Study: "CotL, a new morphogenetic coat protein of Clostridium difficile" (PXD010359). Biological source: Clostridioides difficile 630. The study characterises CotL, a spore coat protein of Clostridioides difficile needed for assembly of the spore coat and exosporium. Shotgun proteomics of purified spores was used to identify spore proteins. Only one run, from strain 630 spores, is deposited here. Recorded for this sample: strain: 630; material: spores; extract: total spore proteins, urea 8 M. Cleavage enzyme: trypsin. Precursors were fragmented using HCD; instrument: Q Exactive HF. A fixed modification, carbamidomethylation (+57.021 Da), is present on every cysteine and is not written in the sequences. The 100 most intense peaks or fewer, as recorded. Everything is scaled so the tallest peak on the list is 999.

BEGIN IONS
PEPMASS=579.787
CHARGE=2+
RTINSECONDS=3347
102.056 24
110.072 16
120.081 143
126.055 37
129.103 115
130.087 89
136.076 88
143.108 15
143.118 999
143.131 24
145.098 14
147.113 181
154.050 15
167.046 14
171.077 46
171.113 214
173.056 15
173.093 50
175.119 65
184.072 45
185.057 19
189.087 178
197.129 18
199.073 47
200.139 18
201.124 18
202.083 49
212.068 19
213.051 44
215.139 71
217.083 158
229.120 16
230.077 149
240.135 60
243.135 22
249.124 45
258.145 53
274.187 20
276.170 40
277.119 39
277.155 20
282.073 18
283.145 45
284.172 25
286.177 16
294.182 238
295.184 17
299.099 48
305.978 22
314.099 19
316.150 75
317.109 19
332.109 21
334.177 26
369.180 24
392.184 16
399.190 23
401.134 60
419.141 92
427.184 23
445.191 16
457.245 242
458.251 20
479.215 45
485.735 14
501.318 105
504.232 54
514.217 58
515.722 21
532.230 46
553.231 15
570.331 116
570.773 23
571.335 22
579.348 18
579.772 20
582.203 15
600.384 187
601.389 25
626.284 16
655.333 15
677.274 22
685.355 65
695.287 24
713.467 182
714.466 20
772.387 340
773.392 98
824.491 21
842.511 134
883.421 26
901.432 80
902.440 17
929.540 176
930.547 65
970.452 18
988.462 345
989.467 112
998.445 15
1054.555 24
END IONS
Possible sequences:
#1 GLSESDIYFK, probability 99%
Modified residues: none | Formula: C53H79N11O18 | Monoisotopic mass: 1157.5605 Da | Share of listed intensity explained: 65% | Measured neutral mass: 1157.559 Da
Assigned peaks: 102.056 E immonium, 120.081 F immonium, 129.103 y1-H2O, 130.087 y1-NH3, 136.076 Y immonium, 143.118 a2, 147.113 y1, 171.113 b2, 189.087 internal SE-CO, 199.073 internal SE-H2O, 201.124 internal LS, 217.083 internal SE, 229.120 internal DI, 240.135 b3-H2O, 258.145 b3, 276.170 y2-H2O, 277.155 y2-NH3, 294.182 y2, 295.184 y2 iso1, 314.099 internal ESD-H2O, 316.150 internal SDI, 332.109 internal ESD, 334.177 y5-H2O²⁺, 369.180 b4-H2O, 392.184 internal DIY, 419.141 internal SESD, 445.191 internal ESDI, 457.245 y3, 458.251 y3 iso1, 479.215 internal SDIY, 485.735 y8-H2O²⁺, 570.331 y4, 571.335 y4 iso1, 685.355 y5, 772.387 y6, 773.392 y6 iso1, 883.421 y7-H2O, 901.432 y7, 902.440 y7 iso1, 970.452 y8-H2O, 988.462 y8, 989.467 y8 iso1
Probably mixed in: NDSELVNIVR, charge 2, m/z 579.81; its peaks: 175.119 y1, 230.077 b2, 274.187 y2, 317.109 b3, 501.318 y4, 600.384 y5, 713.467 y6, 842.511 y7, 929.540 y8